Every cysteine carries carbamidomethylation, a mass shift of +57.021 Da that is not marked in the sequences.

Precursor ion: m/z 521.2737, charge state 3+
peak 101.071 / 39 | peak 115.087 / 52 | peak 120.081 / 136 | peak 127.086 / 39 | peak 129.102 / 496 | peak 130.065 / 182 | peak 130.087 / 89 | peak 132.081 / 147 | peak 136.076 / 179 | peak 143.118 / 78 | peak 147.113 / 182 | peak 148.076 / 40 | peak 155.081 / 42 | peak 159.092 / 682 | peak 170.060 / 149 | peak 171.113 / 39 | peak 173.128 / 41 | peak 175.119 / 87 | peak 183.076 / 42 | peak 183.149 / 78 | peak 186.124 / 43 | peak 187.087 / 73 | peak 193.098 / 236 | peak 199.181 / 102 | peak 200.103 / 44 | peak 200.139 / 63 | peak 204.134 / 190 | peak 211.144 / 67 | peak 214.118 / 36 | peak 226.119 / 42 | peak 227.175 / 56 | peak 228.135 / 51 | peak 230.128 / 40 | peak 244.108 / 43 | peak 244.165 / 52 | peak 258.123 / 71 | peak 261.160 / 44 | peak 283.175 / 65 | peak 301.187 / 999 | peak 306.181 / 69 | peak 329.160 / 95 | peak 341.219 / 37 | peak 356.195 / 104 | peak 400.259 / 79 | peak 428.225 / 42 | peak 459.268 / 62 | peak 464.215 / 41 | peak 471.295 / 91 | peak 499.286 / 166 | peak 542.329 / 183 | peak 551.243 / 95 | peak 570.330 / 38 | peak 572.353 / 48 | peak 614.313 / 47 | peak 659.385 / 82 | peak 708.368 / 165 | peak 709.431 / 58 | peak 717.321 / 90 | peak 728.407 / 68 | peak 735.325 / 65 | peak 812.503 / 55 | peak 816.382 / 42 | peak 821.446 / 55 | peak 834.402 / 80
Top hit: GYKDSPSVWAAVPGK - 0.99
Modifications: none
Monoisotopic mass: 1560.7936 Da
Intensity explained: 63%
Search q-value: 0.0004
Observed mass: 1560.799 Da
Order not shown by the fragments: G1-D4, P6-S7
Marked peaks:
* 147.113 = y_1
* 204.134 = y_2
* 301.187 = y_3
* 400.259 = y_4
* 471.295 = y_5
* 542.329 = y_6
* 728.407 = y_7
* 464.215 = b_4
* 551.243 = b_5
* 735.325 = b_7
* 834.402 = b_8
* 129.102 = y_1-H2O
* 130.087 = y_1-NH3
* 186.124 = y_2-H2O
* 283.175 = y_3-H2O
* 356.195 = y_7-NH3++
* 717.321 = b_7-H2O
* 816.382 = b_8-H2O
* 193.098 = a_2
* 127.086 = int(PG-CO)
* 143.118 = int(AV-CO)
* 155.081 = int(PG)
* 171.113 = int(AV)
* 230.128 = int(WA-CO)
* 258.123 = int(WA)
* 329.160 = int(WAA)
* 136.076 = Y immonium
* 159.092 = W immonium

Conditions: Species in the dataset: Mycobacterium tuberculosis and Homo sapiens. The sample: extract: FASP tryptic digest. Digestion of the proteins employed trypsin. Instrument: Q Exactive (fragmentation by HCD).